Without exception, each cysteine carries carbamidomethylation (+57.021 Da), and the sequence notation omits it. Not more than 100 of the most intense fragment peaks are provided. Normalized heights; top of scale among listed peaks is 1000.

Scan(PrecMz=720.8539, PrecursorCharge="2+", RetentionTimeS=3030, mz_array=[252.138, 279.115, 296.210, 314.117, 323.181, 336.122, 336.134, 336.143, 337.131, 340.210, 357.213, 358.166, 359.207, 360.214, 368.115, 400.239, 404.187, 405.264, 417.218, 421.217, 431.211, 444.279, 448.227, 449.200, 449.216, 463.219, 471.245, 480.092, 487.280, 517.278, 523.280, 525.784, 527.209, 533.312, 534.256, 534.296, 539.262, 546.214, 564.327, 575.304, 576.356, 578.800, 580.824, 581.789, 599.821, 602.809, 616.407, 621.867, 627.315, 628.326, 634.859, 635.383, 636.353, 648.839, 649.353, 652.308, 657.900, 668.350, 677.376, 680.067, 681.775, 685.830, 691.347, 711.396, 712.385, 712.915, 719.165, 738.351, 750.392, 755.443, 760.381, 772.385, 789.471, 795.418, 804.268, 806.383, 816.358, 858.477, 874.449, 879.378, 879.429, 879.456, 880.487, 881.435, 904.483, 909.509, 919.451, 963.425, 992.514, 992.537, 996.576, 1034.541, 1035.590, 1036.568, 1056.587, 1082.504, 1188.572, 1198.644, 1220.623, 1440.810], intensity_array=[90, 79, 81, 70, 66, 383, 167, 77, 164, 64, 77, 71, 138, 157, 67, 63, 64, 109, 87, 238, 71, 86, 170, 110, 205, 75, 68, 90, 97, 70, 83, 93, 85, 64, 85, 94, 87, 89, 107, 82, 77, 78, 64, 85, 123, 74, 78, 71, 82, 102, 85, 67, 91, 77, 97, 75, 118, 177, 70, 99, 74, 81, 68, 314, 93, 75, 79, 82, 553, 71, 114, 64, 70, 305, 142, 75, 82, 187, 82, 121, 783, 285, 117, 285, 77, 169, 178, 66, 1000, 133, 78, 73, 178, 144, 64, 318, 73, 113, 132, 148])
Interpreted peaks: 359.207 y3 | 750.392 y6 | 879.429 y7 | 992.514 y8 | 1220.623 y10 | 336.122 b3 | 449.200 b4 | 691.347 b6 | 919.451 b8 | 1082.504 b9 | 431.211 y7-H2O 2+ | 358.166 internal IED
Best candidate: GYDIIEDLYSPR
Assignment confidence: very high, 99%
Modifications: none; Elemental formula: C65H97N15O22; Monoisotopic mass: 1439.6933 Da; Error: -0.0 ppm; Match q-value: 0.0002; Stretches of unproven order: G1-Y2, D7-L8, S10-R12

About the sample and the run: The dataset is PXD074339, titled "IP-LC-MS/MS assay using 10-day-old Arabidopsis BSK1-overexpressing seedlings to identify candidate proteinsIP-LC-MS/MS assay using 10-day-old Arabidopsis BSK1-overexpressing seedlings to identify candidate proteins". Organism: Arabidopsis thaliana. Experimental condition: material: seedlings; time: 10 days; extract: anti-GFP immunoprecipitation. Proteins were cut into peptides with trypsin. The instrument in this experiment was timsTOF Pro; ions were fragmented by CID.